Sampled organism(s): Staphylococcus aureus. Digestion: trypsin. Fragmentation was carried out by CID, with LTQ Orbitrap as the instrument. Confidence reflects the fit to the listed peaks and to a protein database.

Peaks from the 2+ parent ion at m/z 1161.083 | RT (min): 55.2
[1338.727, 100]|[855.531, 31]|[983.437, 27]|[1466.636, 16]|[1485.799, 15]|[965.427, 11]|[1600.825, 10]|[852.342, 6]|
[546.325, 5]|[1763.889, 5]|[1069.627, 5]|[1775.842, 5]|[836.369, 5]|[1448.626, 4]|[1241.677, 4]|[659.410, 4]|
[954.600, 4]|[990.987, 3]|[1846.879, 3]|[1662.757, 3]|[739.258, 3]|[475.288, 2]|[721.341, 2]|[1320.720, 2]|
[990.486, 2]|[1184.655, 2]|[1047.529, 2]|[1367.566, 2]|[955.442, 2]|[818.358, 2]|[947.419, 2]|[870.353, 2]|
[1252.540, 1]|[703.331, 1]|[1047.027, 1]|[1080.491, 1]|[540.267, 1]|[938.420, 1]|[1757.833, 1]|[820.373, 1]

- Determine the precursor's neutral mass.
  2320.151 Da; that is (m/z − 1.00728) times 2.

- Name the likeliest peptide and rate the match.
  DLLSEYDFPGDDVPVIAGSALK - confident, 99%

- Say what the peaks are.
  475.29 y(5), 540.27 b(5)-H2O, 546.33 y(6), 659.41 y(7), 703.33 b(6)-H2O, 721.34 b(6), 818.36 b(7)-H2O, 836.37 b(7), 855.53 y(9), 954.60 y(10), 955.44 a(8), 965.43 b(8)-H2O, 983.44 b(8), 990.49 y(19)^2, 990.99 y(19)^2+i, 1047.03 y(20)^2, 1047.53 y(20)^2+i, 1069.63 y(11), 1080.49 b(9), 1184.66 y(12), 1241.68 y(13), 1252.54 b(11), 1320.72 y(14)-H2O, 1338.73 y(14), 1367.57 b(12), 1448.63 b(13)-H2O, 1466.64 b(13), 1485.80 y(15), 1600.83 y(16), 1662.76 b(15), 1757.83 b(16)-H2O, 1763.89 y(17), 1775.84 b(16), 1846.88 b(17)

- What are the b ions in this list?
  b6, b7, b8, b9, b11, b12, b13, b15, b16 and b17.

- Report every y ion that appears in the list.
  y5, y6, y7, y9, y10, y11, y12, y13, y14, y15, y16, y17, y19 and y20.

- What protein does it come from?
  Elongation factor Tu (tuf, P64028), residues 156 to 177.

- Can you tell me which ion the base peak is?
  The peak at m/z 1338.727 is assigned to y(14), which represents the last 14 residues (PGDDVPVIAGSALK), charge 1+.